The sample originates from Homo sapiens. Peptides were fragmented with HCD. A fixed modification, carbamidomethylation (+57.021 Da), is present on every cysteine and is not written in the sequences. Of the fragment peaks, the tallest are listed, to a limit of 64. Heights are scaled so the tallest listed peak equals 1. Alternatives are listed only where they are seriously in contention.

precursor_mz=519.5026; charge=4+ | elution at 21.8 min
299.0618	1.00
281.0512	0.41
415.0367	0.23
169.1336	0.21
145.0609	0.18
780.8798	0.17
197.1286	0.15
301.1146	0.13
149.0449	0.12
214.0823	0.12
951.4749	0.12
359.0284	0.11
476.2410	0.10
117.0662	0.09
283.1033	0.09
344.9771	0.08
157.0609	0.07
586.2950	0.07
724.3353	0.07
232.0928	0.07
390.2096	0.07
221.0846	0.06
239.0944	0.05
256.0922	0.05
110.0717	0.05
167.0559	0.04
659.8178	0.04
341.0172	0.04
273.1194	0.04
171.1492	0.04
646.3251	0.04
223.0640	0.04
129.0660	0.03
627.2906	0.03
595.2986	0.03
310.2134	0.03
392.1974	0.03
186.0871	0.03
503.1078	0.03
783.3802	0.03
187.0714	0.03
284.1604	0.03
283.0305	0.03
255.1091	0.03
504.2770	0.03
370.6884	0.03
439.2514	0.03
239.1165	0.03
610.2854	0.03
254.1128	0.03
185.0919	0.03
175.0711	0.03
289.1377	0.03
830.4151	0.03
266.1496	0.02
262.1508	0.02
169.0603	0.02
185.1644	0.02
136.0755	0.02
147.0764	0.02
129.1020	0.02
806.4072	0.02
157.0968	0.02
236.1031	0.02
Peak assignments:
y2+	262.15
y4+	390.21
y6+	646.33
y7+	783.38
y7++	392.20
y9+	951.47
y9++	476.24
y11++	595.30
y12++	659.82
y13++	724.34
y14++	780.88
y15++	830.42
y16+++	586.30
b2+	145.06
b3+	232.09
b3-H2O+	214.08
b4-H2O+	301.11
a2+	117.07
int. SPV-H2O	266.15
int. SPV	284.16
int. PVL	310.21
int. PVLE	439.25
imm. H	110.07
Proposed peptides:
1. SGSSPVLEETHPAHQQGASR (99%)
PTMs: none; Calculated mass: 2073.9828 Da; Precursor mass error: -0.7 ppm; Explained intensity: 31%; Observed mass: 2073.981 Da; Stretches of unproven order: S1-G2, T10-H11, P12-A13, G17-A18, S19-R20